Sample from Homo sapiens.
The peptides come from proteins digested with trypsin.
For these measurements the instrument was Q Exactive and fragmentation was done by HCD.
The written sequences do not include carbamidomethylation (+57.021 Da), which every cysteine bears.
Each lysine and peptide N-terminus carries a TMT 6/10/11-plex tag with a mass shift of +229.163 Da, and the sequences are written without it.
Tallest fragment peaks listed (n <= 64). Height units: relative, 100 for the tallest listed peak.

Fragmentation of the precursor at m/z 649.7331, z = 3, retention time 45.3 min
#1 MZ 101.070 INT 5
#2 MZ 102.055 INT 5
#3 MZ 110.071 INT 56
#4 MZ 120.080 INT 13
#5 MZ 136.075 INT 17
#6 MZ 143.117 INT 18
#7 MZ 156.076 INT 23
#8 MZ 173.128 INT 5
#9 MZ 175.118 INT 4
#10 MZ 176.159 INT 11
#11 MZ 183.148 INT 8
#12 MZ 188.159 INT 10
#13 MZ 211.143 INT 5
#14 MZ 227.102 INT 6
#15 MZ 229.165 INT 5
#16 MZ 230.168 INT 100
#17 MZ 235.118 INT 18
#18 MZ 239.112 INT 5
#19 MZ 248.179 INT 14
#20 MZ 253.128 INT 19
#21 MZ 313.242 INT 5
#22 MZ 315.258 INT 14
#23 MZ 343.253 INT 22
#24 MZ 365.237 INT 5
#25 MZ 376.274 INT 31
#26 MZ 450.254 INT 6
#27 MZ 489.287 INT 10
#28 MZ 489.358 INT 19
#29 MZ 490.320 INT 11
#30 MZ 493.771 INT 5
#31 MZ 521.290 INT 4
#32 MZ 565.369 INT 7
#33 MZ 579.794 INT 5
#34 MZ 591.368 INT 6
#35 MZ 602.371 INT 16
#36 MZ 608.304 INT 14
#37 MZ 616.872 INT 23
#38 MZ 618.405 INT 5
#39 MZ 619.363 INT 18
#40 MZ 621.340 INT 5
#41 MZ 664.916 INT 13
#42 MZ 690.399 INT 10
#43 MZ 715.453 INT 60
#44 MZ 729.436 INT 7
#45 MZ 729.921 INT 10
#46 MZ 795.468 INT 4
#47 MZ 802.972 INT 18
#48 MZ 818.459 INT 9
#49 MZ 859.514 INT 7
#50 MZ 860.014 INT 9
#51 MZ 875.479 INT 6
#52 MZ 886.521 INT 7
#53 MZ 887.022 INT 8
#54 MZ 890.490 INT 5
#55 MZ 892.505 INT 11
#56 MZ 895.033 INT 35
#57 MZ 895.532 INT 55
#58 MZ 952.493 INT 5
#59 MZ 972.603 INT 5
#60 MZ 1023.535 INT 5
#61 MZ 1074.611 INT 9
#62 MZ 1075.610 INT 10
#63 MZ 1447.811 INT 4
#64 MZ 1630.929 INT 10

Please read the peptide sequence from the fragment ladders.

The neutral mass is 1946.177 Da for the 3+ precursor at m/z 649.7331.

From a start of water plus a proton (19.018), the y ions read from the C-terminal end:
y1 376.274: +357.256 = K(+229.16)
y2 489.358: +113.084 = L/I
y3 618.405: +129.047 = E
y4 715.453: +97.048 = P
From the last y ion to the intact peptide (MH+): 1231.73 = a gap, not read here

Take a proton (1.007) as the start and read the b series from the N-terminus:
b1 343.253: +342.246 = L/I with the terminal +229.16
b2 490.320: +147.067 = F
b3 619.363: +129.043 = E
b4 690.399: +71.036 = A
b5 818.459: +128.060 = Q
b6 875.479: +57.020 = G

Across the two ladders, b 875.479 to the complement of y 715.453: 357.26 = K(+229.16)

The matching peptide is LFEAQGKPELK; 1946.181 Da is its calculated mass. The mass differences alone cannot distinguish L from I.

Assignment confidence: 0.99
Peak assignments: 101.070 immonium Q | 102.055 immonium E | 120.080 immonium F | 230.168 intact tag | 315.258 a1 | 343.253 b1 | 376.274 y1 | 489.358 y2 | 490.320 b2 | 565.369 y6²⁺ | 591.368 a3 | 616.872 b7²⁺ | 618.405 y3 | 619.363 b3 | 664.916 y8²⁺ | 690.399 b4 | 715.453 y4 | 729.436 y9²⁺ | 729.921 b9²⁺ | 802.972 y10²⁺ | 818.459 b5 | 875.479 b6